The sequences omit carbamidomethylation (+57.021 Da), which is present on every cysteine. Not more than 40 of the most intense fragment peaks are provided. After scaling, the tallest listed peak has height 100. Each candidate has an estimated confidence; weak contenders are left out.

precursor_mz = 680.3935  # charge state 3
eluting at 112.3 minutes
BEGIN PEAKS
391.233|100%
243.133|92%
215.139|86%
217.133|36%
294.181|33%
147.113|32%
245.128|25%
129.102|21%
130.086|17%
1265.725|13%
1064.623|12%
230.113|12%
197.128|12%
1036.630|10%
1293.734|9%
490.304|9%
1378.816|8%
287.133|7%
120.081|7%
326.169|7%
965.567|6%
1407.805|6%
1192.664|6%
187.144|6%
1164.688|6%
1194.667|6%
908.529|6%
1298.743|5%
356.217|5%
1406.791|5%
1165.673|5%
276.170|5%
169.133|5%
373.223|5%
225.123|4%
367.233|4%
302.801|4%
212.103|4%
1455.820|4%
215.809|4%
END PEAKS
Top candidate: IEITQGVNTARPIGVVPFK
Estimated confidence: 0.90
Monoisotopic mass: 2038.1575 Da
Share of listed intensity explained: 80%
Protein's organism: Proteus mirabilis
Observed mass: 2038.159 Da
Residues whose order the peaks leave open: I1-E2, T4-V15
Ions assigned:
immonium F	120.081
y1-H2O	129.102
y1-NH3	130.086
y1	147.113
int(VP-CO)	169.133
int(VP)	197.128
int(TQ-H2O)	212.103
a2	215.139
int(PF-CO)	217.133
b2-H2O	225.123
int(TQ)	230.113
b2	243.133
int(PF)	245.128
y2-H2O	276.170
int(TQG)	287.133
y2	294.181
b3	356.217
int(PIGV)	367.233
y3-H2O	373.223
y3	391.233
y4	490.304

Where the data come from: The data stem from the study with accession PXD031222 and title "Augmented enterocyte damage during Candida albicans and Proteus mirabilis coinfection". Species listed for the study: Candida albicans and Proteus mirabilis HI4320. The study asks why coinfection of enterocytes with Candida albicans and Proteus mirabilis causes more host cell damage than either microbe alone. For proteomics, P. mirabilis was grown in plain cell culture medium (KBM) or in Candida-conditioned KBM (CCM) for 5 h. Bacterial pellets (proteome) and supernatants (secretome) were analysed to compare hemolysin HpmA abundance. Sample details: strain: HI4320; medium: KBM cell culture medium; treatment: none (unconditioned medium); time: 5 h. Digestion: trypsin. Instrument of acquisition: Q Exactive HF.